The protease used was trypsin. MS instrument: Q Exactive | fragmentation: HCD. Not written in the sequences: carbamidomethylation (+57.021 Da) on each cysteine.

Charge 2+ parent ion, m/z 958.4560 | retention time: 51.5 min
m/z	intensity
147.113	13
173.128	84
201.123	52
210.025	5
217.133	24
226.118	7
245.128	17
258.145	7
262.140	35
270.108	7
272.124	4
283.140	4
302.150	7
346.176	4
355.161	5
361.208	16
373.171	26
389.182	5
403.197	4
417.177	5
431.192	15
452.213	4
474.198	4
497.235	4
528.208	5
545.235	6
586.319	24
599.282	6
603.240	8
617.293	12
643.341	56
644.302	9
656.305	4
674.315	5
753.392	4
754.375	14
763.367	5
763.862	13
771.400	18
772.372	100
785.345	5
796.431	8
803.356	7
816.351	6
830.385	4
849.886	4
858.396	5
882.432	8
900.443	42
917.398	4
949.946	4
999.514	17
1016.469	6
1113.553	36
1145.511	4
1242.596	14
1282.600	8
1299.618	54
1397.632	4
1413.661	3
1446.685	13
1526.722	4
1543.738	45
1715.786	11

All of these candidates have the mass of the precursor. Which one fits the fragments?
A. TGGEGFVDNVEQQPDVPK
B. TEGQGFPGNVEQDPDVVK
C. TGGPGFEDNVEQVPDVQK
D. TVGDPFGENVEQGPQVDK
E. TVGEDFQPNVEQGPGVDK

D, sequence TVGDPFGENVEQGPQVDK.

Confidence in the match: 99%
Fragment assignments: y1 at 147.11 | y2 at 262.14 | y3 at 361.21 | y5 at 586.32 | y6 at 643.34 | y7 at 771.40 | y8 at 900.44 | y9 at 999.51 | y10 at 1113.55 | y11 at 1242.60 | y12 at 1299.62 | y13 at 1446.69 | y14 at 1543.74 | y14++ at 772.37 | y16 at 1715.79 | y16++ at 858.40 | b2 at 201.12 | b3 at 258.15 | b4 at 373.17 | b6 at 617.29 | b7 at 674.32 | b8 at 803.36 | b9 at 917.40 | b10 at 1016.47 | b11 at 1145.51 | y7-H2O at 753.39 | y7-NH3 at 754.38 | y8-H2O at 882.43 | y12-NH3 at 1282.60 | y14-NH3 at 1526.72 | y14-H2O++ at 763.37 | y14-NH3++ at 763.86 | y16-NH3++ at 849.89 | b4-H2O at 355.16 | b5-H2O at 452.21 | b6-H2O at 599.28 | b7-H2O at 656.31 | b8-H2O at 785.35 | a2 at 173.13 | precursor-NH3++ at 949.95 | PF-CO internal at 217.13 | PQ internal at 226.12 | PF internal at 245.13 | GDP internal at 270.11 | VGD internal at 272.12 | QGP internal at 283.14 | PFG internal at 302.15 | GDPF internal at 417.18 | PFGE internal at 431.19 | PFGEN internal at 545.24 | PFGENV internal at 644.30